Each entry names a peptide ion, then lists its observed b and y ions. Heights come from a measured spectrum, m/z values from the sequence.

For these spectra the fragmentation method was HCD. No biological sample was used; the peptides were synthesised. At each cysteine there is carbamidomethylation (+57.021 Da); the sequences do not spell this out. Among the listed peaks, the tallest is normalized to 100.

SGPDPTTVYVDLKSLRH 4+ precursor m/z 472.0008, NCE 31
145.061 21 b2
156.077 66 y1
242.114 4 b3
256.651 2 y4(2+)
320.698 7 y5(2+)
357.140 30 b4
377.240 35 y6(2+)
377.549 4 y9(3+)
410.572 2 y10(3+)
425.262 5 y3
434.754 26 y7(2+)
444.254 3 y11(3+)
484.288 38 y8(2+)
510.288 4 y13(3+)
512.294 40 y4
555.241 7 b6
565.819 100 y9(2+)
577.309 1 b16(3+)
580.981 1 y15(3+)
599.988 1 y16(3+)
615.354 30 y10(2+)
640.389 19 y5
656.289 11 b7
665.878 21 y11(2+)
716.401 3 y12(2+)
753.473 10 y6
764.928 2 y13(2+)
822.441 1 y14(2+)
868.500 18 y7
967.568 6 y8
1130.632 6 y9

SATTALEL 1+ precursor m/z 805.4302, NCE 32
159.076 9 b2
260.124 59 b3
261.145 32 y2
361.172 52 b4
374.229 23 y3
432.209 100 b5
545.293 61 b6
674.336 25 b7

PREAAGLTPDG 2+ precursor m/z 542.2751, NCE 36
191.066 5 y2
254.161 5 b2
288.119 100 y3
348.195 1 b7(2+)
383.204 1 b3
389.167 8 y4
398.719 3 b8(2+)
454.241 2 b4
525.278 4 b5
582.299 18 b6
695.383 26 b7
796.431 34 b8

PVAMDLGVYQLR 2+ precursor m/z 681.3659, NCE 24
197.128 47 b2
268.166 42 b3
399.206 16 b4
416.262 5 y3
514.233 26 b5
579.325 26 y4
627.317 21 b6
678.393 11 y5
735.415 63 y6
783.407 11 b8
848.499 32 y7
963.526 42 y8
1094.566 32 y9
1165.603 100 y10
1264.672 11 y11

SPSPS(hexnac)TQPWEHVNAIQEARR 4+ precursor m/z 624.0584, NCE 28
175.119 6 y1
185.092 58 b2
201.632 3 y3(2+)
272.124 27 b3
369.177 3 b4
398.555 3 y10(3+)
402.257 2 y3
479.265 6 y8(2+)
528.799 6 y9(2+)
535.946 13 y13(3+)
597.329 18 y10(2+)
612.315 3 y15(3+)
661.850 9 y11(2+)
754.889 8 y12(2+)
803.416 100 y13(2+)
867.445 15 y14(2+)
917.969 17 y15(2+)
985.447 5 b8

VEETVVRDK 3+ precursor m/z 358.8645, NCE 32
147.113 30 y1
229.118 9 b2
259.158 3 y4(2+)
262.140 8 y2
308.692 9 y5(2+)
359.216 9 y6(2+)
418.241 35 y3
423.738 2 y7(2+)
517.309 100 y4
616.378 59 y5
717.425 62 y6
846.468 6 y7